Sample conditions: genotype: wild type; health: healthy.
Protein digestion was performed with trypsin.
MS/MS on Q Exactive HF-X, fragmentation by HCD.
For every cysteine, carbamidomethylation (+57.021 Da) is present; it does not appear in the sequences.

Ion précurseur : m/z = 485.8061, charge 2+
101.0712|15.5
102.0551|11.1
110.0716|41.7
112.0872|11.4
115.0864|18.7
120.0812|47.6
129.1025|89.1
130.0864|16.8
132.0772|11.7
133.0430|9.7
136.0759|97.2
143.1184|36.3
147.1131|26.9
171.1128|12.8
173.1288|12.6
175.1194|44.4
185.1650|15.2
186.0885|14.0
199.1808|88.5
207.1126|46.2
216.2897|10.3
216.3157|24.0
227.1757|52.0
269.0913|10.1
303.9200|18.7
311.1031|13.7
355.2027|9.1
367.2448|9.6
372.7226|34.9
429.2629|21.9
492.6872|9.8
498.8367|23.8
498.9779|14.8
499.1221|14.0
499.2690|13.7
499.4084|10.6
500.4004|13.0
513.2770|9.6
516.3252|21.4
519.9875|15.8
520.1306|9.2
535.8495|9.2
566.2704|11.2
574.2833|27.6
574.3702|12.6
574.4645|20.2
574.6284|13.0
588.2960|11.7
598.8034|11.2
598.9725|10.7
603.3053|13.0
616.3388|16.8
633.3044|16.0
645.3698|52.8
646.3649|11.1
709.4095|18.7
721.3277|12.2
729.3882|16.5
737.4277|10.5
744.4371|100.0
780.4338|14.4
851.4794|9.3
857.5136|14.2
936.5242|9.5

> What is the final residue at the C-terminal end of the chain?
It is lysine (K).

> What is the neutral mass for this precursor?
Computed: 969.598 Da. Method: (m/z − 1.00728) × 2.

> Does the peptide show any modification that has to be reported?
No, none.

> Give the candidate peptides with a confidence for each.
#1 LLVENVRK: high, 98%

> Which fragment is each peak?
147.1131	y1 +K
516.3252	y4 +NVR
645.3698	y5 +E
744.4371	y6 +V
372.7226	y6²⁺
857.5136	y7 +L
429.2629	y7²⁺
227.1757	b2 +LL
129.1025	y1-H2O
130.0864	y1-NH3
199.1808	a2
102.0551	imm. E
112.0872	imm. R-NH3

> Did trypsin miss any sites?
The count is 1, after R7.